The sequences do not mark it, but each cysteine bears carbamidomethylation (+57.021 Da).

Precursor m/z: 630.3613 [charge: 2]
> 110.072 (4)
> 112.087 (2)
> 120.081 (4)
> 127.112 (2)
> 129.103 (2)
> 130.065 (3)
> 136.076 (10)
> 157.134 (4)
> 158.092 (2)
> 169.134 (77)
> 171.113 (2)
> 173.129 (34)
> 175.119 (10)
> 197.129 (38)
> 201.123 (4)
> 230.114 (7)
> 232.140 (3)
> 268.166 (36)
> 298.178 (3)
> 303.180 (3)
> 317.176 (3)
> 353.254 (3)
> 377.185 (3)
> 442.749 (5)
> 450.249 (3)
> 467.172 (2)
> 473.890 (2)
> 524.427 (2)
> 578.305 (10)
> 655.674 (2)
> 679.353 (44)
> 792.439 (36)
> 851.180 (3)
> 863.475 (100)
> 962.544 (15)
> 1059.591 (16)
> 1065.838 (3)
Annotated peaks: y1 = 175.119, y2 = 232.140, y3 = 303.180, y4 = 450.249, y5 = 578.305, y6 = 679.353, y7 = 792.439, y8 = 863.475, y9 = 962.544, y10 = 1059.591, b2 = 201.123, b3 = 298.178, y1-NH3 = 158.092, a2 = 173.129, PV-CO internal = 169.134, VA internal = 171.113, PV internal = 197.129, TQ internal = 230.114, PVA internal = 268.166, TQF internal = 377.185, immonium R-NH3 = 112.087, immonium F = 120.081
Putative IDs:
* SLPVAITQFAGR (confidence 0.99)
Formula: C57H94N16O16
Monoisotopic mass: 1258.7034 Da
Precursor mass error: +3.7 ppm
Explained intensity: 90%
Bonds covered: 10 of 11
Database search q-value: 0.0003
Measured neutral mass: 1258.708 Da

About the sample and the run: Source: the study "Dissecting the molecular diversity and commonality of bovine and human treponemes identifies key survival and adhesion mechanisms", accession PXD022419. Recorded for this sample: material: cell pellet. The protein sample was treated with trypsin for digestion. Which instrument? Q Exactive.